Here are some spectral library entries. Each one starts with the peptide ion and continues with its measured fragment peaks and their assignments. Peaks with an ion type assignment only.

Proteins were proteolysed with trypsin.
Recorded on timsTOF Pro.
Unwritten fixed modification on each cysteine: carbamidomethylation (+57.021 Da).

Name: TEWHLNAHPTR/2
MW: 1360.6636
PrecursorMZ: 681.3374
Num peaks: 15
356.192 114 y3-17
373.225 77 y3
417.174 146 b3
510.278 132 y4
557.776 76 y9-17^2
566.296 100 y9^2
566.792 128 y9^2 M+1
581.313 243 y5
695.359 323 y6
791.405 63 y7-17
808.439 524 y7
834.400 69 b7-18
945.501 385 y8
1131.569 60 y9
1361.672 999 prec
How sure: near certain

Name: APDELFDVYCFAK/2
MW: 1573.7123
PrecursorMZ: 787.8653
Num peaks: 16
342.127 468 internal PDE
385.175 160 a4
413.164 369 b4
525.249 355 y4
602.284 78 internal PDELF
673.311 88 b6
688.312 246 y5
717.308 332 internal PDELFD
887.415 124 b8
902.402 725 y7
1049.473 890 y8
1162.563 299 y9
1406.635 115 y11
1485.670 99 y12-18
1503.681 635 y12
1574.715 999 prec
How sure: near certain

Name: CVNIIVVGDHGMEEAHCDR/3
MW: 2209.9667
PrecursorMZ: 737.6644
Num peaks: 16
374.148 226 b3
459.235 97 a4
487.231 305 b4
600.316 71 b5
658.271 80 y5
806.333 444 y14^2
916.352 67 y7
976.440 443 y17^2
1104.422 198 y9
1241.478 333 y10
1413.522 494 y12
1512.595 447 y13
1611.660 874 y14
1724.748 999 y15
1837.830 256 y16
1951.870 867 y17
How sure: near certain

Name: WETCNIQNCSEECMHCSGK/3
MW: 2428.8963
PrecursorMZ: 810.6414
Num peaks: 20
288.137 72 a2
291.164 85 y3
417.173 99 b3
451.194 84 y4
588.255 314 y5
674.233 90 b5-17
692.741 112 y11^2
804.340 120 b6
879.327 151 y7
1113.414 73 y18-18^2
1113.909 119 b17^2
1498.506 220 y12
1626.565 401 y13
1739.653 241 y14
1853.706 375 y15
2013.730 462 y16
2097.755 199 y17-17
2114.785 914 y17
2243.817 479 y18
2429.899 999 prec
How sure: near certain